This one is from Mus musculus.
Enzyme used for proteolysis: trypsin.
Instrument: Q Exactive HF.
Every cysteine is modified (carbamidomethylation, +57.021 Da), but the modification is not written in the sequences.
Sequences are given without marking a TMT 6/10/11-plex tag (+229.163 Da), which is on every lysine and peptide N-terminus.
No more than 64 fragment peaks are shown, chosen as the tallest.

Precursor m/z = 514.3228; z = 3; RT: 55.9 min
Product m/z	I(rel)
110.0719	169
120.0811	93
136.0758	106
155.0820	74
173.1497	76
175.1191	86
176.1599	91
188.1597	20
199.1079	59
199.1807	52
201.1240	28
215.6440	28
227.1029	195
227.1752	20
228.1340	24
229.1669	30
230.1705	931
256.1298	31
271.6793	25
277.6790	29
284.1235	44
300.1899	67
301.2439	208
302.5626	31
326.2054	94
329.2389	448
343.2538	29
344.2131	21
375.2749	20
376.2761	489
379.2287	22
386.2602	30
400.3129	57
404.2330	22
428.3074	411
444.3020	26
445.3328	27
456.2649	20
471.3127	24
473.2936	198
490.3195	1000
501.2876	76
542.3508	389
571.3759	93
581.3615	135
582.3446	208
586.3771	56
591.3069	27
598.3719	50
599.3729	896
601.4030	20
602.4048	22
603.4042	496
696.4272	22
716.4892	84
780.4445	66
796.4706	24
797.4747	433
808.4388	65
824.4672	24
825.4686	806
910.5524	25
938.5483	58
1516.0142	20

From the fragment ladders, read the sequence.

The precursor at m/z 514.3228 with charge 3+ has a neutral mass of 1539.947 Da.

From a start of water plus a proton (19.018), the y ions read from the C-terminal end:
y1 376.2761: +357.2583 = K(+229.16)
y2 490.3195: +114.0434 = N
y3 603.4042: +113.0847 = L/I
y4 716.4892: +113.0850 = L/I
The last y ion falls 824.46 short of MH+, which corresponds to residues left unassigned

b-ion series, N-terminus onward, starting at 1.007 (a proton):
b1 329.2389: +328.2316 = V with the terminal +229.16
b2 428.3074: +99.0685 = V
b3 542.3508: +114.0434 = N
b4 599.3729: +57.0221 = G
b5 696.4272: +97.0543 = P
b6 825.4686: +129.0414 = E
b7 938.5483: +113.0797 = L/I
End of the b ladder to MH+ - H2O: 584.39 = residues left unassigned

The matching peptide is VVNGPEILNK; 1539.939 Da is its calculated mass. The steps do not tell L from I, so the letters chosen there are not shown by the ladders.

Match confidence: 99%
Peak assignments: 376.28 y1; 490.32 y2; 603.40 y3; 716.49 y4; 329.24 b1; 428.31 b2; 542.35 b3; 599.37 b4; 696.43 b5; 825.47 b6; 938.55 b7; 473.29 y2-NH3; 586.38 y3-NH3; 581.36 b4-H2O; 582.34 b4-NH3; 808.44 b6-NH3; 301.24 a1; 400.31 a2; 571.38 a4; 797.47 a6; 910.55 a7; 155.08 internal GP; 199.11 internal PE-CO; 199.18 internal IL-CO; 227.10 internal PE; 227.18 internal IL; 228.13 internal LN; 284.12 internal GPE; 230.17 cleaved tag